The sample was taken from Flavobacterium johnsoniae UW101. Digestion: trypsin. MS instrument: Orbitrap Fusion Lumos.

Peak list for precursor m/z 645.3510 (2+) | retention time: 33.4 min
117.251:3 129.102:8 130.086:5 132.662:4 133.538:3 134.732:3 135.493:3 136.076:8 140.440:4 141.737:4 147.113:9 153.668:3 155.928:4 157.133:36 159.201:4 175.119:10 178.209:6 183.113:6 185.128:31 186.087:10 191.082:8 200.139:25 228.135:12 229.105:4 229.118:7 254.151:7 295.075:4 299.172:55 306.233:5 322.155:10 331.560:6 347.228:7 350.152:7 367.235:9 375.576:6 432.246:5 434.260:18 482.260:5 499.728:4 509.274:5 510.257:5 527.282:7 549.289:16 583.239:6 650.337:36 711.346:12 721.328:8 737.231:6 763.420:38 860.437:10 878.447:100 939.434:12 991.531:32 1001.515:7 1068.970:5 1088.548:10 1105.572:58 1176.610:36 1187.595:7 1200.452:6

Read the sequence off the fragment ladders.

The precursor ion (m/z 645.3510, charge 2+) has a neutral mass of 1288.687 Da.

Reading from the C-terminal end, the y series starts at water plus a proton (19.018):
y1 147.113: +128.095 = K
y3 347.228: +200.115 = perhaps L/I + S, or T + V (order unknown)
y4 434.260: +87.032 = S
y5 549.289: +115.029 = D
y6 650.337: +101.048 = T
y7 763.420: +113.083 = L/I
y8 878.447: +115.027 = D
y9 991.531: +113.084 = L/I
y10 1105.572: +114.041 = N
y11 1176.610: +71.038 = A
Subtract the last y ion from the whole peptide (MH+): 113.08 = L/I

b fragments, read from the N-terminus, starting with one proton (1.007):
b2 185.128: +184.121 = perhaps A + L/I (order unknown)
b3 299.172: +114.044 = N
b5 527.282: +228.110 = perhaps D + L/I, or E + V, or M + P (order unknown)

Sequence with mass gaps: LANLDLTDS[gap 200.115]K. Read L as L or I.

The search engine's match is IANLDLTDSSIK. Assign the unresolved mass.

Gap 200.115 -> SI (200.116)
Its calculated mass is 1288.687 Da, and the precursor gives 1288.687.

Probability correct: 99%
Peak identities: y8+ 878.45, y10+ 1105.57, b3+ 299.17, y7+ 763.42, y11+ 1176.61, a2+ 157.13, y6+ 650.34, y9+ 991.53, b2+ 185.13, int NL-CO 200.14, y4+ 434.26, y5+ 549.29, int NL 228.14, y10-NH3+ 1088.55, int AN 186.09, y8-H2O+ 860.44, y1+ 147.11, y1-H2O+ 129.10, b5+ 527.28, int LD 229.12, y3+ 347.23, b5-H2O+ 509.27, y1-NH3+ 130.09, b5-NH3+ 510.26